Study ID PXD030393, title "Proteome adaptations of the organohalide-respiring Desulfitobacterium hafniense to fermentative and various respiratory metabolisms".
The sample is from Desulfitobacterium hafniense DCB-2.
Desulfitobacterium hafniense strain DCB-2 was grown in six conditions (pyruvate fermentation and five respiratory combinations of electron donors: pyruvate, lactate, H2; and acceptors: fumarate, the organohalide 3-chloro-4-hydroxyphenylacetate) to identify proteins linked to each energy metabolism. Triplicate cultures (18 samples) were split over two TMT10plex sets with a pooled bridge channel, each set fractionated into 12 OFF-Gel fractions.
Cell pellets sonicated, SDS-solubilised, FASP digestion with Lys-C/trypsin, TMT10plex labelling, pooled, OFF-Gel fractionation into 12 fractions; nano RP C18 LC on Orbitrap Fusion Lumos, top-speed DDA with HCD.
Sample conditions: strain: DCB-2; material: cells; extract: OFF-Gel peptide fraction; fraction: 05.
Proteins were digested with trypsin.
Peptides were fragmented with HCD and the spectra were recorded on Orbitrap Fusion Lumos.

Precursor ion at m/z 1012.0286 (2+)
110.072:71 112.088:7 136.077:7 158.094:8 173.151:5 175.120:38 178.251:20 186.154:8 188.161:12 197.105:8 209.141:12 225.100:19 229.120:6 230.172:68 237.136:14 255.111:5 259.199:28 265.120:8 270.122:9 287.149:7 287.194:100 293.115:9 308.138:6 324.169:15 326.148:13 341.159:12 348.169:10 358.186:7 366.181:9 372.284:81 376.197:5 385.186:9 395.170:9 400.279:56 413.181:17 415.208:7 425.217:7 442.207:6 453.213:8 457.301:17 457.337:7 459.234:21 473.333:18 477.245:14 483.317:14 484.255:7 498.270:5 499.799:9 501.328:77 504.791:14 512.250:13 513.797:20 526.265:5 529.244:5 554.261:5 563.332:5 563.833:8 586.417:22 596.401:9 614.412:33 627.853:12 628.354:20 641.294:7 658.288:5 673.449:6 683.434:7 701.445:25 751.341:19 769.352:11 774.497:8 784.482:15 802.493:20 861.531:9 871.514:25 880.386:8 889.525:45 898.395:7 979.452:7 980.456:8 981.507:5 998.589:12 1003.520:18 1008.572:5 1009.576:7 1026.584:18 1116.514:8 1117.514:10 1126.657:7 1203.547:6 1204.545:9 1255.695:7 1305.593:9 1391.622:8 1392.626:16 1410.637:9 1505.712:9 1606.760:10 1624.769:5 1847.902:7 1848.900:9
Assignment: unidentified
Neutral mass: 2022.043 Da